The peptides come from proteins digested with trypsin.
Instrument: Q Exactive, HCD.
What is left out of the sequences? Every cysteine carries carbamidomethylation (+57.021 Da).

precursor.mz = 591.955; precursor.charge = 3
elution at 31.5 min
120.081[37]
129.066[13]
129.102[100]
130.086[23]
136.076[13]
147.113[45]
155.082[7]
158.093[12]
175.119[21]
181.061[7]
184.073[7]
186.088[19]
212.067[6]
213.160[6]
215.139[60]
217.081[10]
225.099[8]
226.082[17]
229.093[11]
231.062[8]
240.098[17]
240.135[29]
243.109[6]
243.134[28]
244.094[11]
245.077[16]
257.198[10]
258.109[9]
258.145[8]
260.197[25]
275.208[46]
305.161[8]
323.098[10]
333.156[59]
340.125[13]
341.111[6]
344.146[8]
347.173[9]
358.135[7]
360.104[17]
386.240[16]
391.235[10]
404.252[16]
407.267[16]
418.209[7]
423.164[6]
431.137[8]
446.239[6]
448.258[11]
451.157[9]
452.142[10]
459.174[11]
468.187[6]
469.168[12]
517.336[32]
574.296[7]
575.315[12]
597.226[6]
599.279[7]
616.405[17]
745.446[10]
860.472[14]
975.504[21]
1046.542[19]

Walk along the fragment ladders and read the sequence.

A precursor at m/z 591.955 with charge 3+ means a neutral mass of 1772.843 Da.

y ladder from the C-terminus, baseline water + proton = 19.018:
y1 147.113: +128.095 = K
y2 275.208: +128.095 = K
y3 404.252: +129.044 = E
y4 517.336: +113.084 = L/I
y5 616.405: +99.069 = V
y6 745.446: +129.041 = E
y7 860.472: +115.026 = D
y8 975.504: +115.032 = D
y9 1046.542: +71.038 = A
Step from the final y ion to the whole peptide (MH+): 727.31 = a gap that this step does not resolve

b ladder as read from the N-terminus, with a proton (1.007) as the base:
b2 243.134: +242.127 = perhaps E + L/I, or K + N (order unknown)
b ion 599.279: +356.145 = a gap that this step does not resolve

Across the two ladders, b 599.279 to the complement of y 1046.542: 129.04 = E

Result: {242.127}{356.145}EADDEVLEKK, incomplete where a mass is shown. Read L as L or I.

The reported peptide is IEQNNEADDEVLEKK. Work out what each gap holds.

242.127: IE, 242.127 by calculation
356.145: QNN, 356.144 by calculation
Total: 1772.843 Da calculated, 1772.843 Da from the precursor.

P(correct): 99%
Peak annotations:
129.10  y_1-H2O
130.09  y_1-NH3
147.11  y_1
215.14  a_2
243.13  b_2
257.20  y_2-H2O
275.21  y_2
340.13  int NNE-H2O
344.15  int DEV
358.14  int NNE
360.10  int DDE
386.24  y_3-H2O
404.25  y_3
459.17  int DDEV
517.34  y_4
599.28  b_5
616.41  y_5
745.45  y_6
860.47  y_7
975.50  y_8
1046.54  y_9